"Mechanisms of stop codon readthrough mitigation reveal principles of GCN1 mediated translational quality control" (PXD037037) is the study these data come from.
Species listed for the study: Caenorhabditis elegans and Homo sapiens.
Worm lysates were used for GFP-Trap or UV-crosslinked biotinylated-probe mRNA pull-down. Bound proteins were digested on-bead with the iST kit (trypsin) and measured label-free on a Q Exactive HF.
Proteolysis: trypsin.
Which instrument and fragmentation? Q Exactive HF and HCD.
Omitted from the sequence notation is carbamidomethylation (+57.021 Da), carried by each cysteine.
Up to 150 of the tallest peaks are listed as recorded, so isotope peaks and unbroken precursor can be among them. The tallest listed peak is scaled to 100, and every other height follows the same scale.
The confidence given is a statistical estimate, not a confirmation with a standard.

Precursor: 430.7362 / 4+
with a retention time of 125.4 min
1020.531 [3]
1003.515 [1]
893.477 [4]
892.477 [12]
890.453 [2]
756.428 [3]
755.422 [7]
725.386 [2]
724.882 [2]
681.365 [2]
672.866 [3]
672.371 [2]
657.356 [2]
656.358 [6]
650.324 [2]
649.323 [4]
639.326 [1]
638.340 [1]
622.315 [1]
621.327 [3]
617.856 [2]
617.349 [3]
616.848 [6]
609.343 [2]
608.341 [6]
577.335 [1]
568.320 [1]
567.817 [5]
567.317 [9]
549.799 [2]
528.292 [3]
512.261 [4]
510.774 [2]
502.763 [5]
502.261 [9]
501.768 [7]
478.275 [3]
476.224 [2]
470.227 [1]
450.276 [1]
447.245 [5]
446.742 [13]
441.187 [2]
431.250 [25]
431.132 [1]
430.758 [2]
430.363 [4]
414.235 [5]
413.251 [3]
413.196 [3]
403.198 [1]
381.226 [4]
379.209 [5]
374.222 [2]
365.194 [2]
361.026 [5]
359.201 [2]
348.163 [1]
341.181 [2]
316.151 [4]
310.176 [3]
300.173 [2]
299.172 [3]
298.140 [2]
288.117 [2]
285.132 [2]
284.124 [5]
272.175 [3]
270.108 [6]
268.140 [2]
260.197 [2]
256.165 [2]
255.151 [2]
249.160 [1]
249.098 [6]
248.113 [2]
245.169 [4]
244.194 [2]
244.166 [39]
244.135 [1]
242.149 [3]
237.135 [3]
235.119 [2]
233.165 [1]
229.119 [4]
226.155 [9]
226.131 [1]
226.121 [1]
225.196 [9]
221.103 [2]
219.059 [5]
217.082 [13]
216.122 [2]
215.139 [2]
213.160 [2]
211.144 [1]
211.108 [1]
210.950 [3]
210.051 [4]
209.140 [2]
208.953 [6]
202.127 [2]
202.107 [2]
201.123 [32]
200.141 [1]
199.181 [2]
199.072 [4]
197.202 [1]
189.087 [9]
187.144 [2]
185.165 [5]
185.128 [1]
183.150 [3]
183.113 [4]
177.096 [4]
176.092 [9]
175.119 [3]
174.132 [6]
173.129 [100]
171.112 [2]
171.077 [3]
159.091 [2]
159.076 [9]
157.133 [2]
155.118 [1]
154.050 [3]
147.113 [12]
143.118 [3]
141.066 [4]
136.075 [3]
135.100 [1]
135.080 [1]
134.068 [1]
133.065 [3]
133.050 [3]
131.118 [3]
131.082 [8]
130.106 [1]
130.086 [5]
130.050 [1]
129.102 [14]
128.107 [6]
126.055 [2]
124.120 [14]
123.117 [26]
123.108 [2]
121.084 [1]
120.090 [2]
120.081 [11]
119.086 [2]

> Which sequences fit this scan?
SLASEVLQHVQFHPK, confident, 99%

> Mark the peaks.
147.113 [y1 +K], 244.166 [y2 +P], 381.226 [y3 +H], 528.292 [y4 +F], 656.358 [y5 +Q], 755.422 [y6 +V], 892.477 [y7 +H], 446.742 [y7++], 1020.531 [y8 +Q], 510.774 [y8++], 567.317 [y9++ +L], 616.848 [y10++ +V], 681.365 [y11++ +E], 724.882 [y12++ +S], 201.123 [b2 +SL], 129.102 [y1-H2O], 130.086 [y1-NH3], 226.155 [y2-H2O], 639.326 [y5-NH3], 1003.515 [y8-NH3], 502.261 [y8-NH3++], 608.341 [y10-NH3++], 672.371 [y11-H2O++], 672.866 [y11-NH3++], 183.113 [b2-H2O], 341.181 [b4-H2O], 470.227 [b5-H2O], 173.129 [a2], 131.082 [internal-AS-CO], 141.066 [internal-AS-H2O], 157.133 [internal-LA-CO], 159.076 [internal-AS], 185.128 [internal-LA], 185.165 [internal-VL-CO], 189.087 [internal-SE-CO], 199.072 [internal-SE-H2O], 209.140 [internal-HV-CO], 211.108 [internal-EV-H2O], 213.160 [internal-VL], 217.082 [internal-SE], 229.119 [internal-EV], 235.119 [internal-HP], 237.135 [internal-HV], 242.149 [internal-LQ], 270.108 [internal-ASE-H2O], 288.117 [internal-ASE], 298.140 [internal-SEV-H2O], 316.151 [internal-SEV], 365.194 [internal-QHV], 379.209 [internal-LQH], 413.196 [internal-QFH], 478.275 [internal-VLQH], 512.261 [internal-HVQF], 120.081 [immonium F], 121.084 [immonium F isotope], 130.106 [y1-H2O isotope], 174.132 [a2 isotope], 202.127 [b2 isotope], 245.169 [y2 isotope], 447.245 [y7++ isotope], 502.763 [y8-NH3++ isotope], 567.817 [y9++ isotope], 568.320 [y9++ 2nd isotope], 617.349 [y10++ isotope], 617.856 [y10++ 2nd isotope], 657.356 [y5 isotope], 725.386 [y12++ isotope], 756.428 [y6 isotope], 893.477 [y7 isotope]

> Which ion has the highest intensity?
That's a2 at m/z 173.129, in other words the first 2 residues (SL), charge 1+, minus CO.

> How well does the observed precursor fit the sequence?
Theoretical m/z = 430.7349, thus error = +3.1 ppm.

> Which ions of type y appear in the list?
y1, y2, y3, y4, y5, y6, y7, y8, y9, y10, y11 and y12.